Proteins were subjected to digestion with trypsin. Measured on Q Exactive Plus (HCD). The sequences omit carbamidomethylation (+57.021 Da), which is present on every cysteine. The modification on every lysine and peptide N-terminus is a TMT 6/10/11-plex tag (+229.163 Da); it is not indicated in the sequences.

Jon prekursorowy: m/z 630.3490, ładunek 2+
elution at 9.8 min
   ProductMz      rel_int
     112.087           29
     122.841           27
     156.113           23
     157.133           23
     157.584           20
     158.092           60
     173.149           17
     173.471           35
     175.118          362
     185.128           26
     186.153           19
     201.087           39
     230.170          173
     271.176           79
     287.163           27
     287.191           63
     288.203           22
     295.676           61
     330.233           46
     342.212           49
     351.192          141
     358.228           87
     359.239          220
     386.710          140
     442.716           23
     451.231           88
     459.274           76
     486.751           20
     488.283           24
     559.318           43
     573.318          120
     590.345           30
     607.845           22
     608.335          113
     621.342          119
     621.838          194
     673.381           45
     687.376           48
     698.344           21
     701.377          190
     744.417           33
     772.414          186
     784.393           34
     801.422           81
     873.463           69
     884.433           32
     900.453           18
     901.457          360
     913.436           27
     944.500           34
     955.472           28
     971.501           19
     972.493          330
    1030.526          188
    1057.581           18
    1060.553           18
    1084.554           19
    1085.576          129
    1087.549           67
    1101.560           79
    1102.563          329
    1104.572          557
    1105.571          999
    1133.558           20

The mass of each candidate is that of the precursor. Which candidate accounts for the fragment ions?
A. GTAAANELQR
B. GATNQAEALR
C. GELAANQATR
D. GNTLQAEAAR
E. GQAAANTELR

Candidate B: GATNQAEALR. b and y ion matches: 5 for A, 16 for B, 3 for C, 3 for D and 5 for E.

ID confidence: very high, 99%
Peak annotations:
112.087	immonium R-NH3
157.133	internal-AL-CO
158.092	y1-NH3
175.118	y1
185.128	internal-AL
201.087	internal-AE
230.170	cleaved tag
271.176	y2-NH3
287.191	b1
288.203	y2
330.233	a2
342.212	y3-NH3
358.228	b2
359.239	y3
459.274	b3
488.283	y4
559.318	y5
573.318	b4
621.342	p-H2O++
621.838	p-NH3++
673.381	a5
687.376	y6
701.377	b5
744.417	a6
772.414	b6
784.393	y7-NH3
801.422	y7
873.463	a7
884.433	b7-NH3
901.457	b7
944.500	a8
955.472	b8-NH3
972.493	b8
1057.581	a9
1085.576	b9